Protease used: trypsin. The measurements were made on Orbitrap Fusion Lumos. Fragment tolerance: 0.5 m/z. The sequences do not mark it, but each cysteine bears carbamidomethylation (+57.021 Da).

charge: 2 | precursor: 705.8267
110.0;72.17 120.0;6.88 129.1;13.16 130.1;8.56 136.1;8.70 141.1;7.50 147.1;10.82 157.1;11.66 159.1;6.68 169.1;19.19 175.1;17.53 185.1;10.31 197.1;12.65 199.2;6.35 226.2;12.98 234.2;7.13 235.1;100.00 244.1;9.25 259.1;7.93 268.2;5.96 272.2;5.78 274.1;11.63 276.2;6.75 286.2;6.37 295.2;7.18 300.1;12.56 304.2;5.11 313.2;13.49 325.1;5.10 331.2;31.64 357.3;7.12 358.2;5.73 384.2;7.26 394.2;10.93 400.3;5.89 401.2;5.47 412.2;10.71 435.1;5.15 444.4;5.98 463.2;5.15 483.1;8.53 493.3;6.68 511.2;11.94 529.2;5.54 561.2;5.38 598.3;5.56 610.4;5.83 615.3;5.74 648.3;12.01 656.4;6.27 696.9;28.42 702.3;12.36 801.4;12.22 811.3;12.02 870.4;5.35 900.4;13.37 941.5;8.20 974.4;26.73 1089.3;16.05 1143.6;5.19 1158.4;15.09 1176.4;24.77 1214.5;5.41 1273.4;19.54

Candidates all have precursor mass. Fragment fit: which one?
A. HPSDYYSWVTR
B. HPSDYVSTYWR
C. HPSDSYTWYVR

It is A, HPSDYYSWVTR.

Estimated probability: 99%
Matched peaks: 136.1 = immonium Y; 157.1 = y1-18; 159.1 = immonium W; 175.1 = y1; 235.1 = b2; 259.1 = y2-17; 276.2 = y2; 304.2 = b3-18; 357.3 = y3-18; 561.2 = y4; 648.3 = y5; 696.9 = prec-18^2; 811.3 = y6; 974.4 = y7; 1089.3 = y8; 1158.4 = y9-18; 1176.4 = y9; 1273.4 = y10